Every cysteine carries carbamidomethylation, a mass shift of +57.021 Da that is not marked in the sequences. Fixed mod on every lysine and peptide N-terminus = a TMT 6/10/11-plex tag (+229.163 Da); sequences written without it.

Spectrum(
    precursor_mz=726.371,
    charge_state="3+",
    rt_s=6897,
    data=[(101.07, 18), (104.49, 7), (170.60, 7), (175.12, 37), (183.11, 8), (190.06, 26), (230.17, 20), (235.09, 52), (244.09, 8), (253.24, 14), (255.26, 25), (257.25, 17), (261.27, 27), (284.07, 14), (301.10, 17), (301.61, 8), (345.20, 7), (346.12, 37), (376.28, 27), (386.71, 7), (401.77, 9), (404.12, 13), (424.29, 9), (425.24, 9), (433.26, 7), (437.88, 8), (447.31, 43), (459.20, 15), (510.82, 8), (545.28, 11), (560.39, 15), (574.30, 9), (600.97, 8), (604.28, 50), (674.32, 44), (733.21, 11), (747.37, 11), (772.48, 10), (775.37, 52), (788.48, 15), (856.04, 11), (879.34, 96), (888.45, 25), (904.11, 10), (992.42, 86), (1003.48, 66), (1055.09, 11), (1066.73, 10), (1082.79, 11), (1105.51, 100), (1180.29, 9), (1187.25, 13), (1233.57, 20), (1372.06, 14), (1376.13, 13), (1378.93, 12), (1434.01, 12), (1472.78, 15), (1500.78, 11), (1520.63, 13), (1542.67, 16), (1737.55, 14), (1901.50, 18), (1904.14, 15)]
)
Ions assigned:
ion	m/z
y1 +K	376.28
y2 +A	447.31
y3 +L	560.39
y5 +NN	788.48
b1 +D	345.20
b3 +AE	545.28
b4 +E	674.32
b5 +T	775.37
b6 +L	888.45
b7 +D	1003.48
a5	747.37
Q immonium	101.07
whole tag	230.17
Proposed peptide: DAEETLDEQENNLAK
Reliability: high, 99%
Modifications: only the fixed ones | Calculated monoisotopic mass: 2176.0901 Da | Share of listed intensity explained: 26% | Bond coverage: 10 of 14 | Neutral mass: 2176.091 Da

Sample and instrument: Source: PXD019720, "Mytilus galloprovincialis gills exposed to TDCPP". This one is from Mytilus galloprovincialis. Conditions of this sample: run type: fraction series; material: gills; mixed conditions: control, solvent control (acetone) and TDCPP 10 µg/L at 7 and 28 days; extract: high pH reversed-phase peptide fraction; fraction: fraction 1. Digestion enzyme: trypsin. For these measurements the instrument was LTQ Orbitrap Elite.